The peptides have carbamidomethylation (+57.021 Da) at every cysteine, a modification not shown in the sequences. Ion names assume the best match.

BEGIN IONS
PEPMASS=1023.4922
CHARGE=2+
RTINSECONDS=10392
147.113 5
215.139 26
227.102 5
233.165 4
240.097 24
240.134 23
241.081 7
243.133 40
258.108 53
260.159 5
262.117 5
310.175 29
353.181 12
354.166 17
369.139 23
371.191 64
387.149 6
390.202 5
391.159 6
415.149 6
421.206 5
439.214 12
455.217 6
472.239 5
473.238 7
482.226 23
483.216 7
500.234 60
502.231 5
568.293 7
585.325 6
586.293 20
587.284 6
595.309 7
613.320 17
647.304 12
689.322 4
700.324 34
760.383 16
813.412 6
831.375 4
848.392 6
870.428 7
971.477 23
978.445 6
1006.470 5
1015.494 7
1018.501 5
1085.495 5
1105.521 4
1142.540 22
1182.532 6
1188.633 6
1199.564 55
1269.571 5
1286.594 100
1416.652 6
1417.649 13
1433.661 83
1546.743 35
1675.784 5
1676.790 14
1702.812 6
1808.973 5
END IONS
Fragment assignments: a2 (215.139), internal EQ-H2O (240.097), b2 (243.133), internal EQ (258.108), internal NF (262.117), y2 (310.175), b3-H2O (353.181), b3-NH3 (354.166), internal EQE-H2O (369.139), b3 (371.191), internal EQE (387.149), internal ELF (390.202), internal NFE (391.159), y3-H2O (421.206), y3 (439.214), a4 (472.239), b4-H2O (482.226), b4 (500.234), a5 (585.325), b5-H2O (595.309), b5 (613.320), y5 (700.324), b6 (760.383), y6 (813.412), y7 (870.428), y8 (971.477), y10 (1142.540), y11-NH3 (1182.532), y11 (1199.564), y12-NH3 (1269.571), y12 (1286.594), y13-NH3 (1416.652), y13 (1433.661), y14 (1546.743), y15 (1675.784)
Candidate: LEQELFSGGNTGINFEKY
Estimated probability: 0.99
Elemental formula: C92H136N22O31; Calculated monoisotopic mass: 2044.9742 Da; Backbone bonds with an ion: 13 of 17; Neutral mass: 2044.970 Da; Residues the ladder does not order: L1-E2, G9-N10, N14-F15, K17-Y18

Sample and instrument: The sample was sourced from Homo sapiens. Sample conditions: strain: K562; treatment: none (nuclear proteome); extract: nuclear extract, FASP digest; method: label-free, UPS2 spike-in. Fragmented using HCD.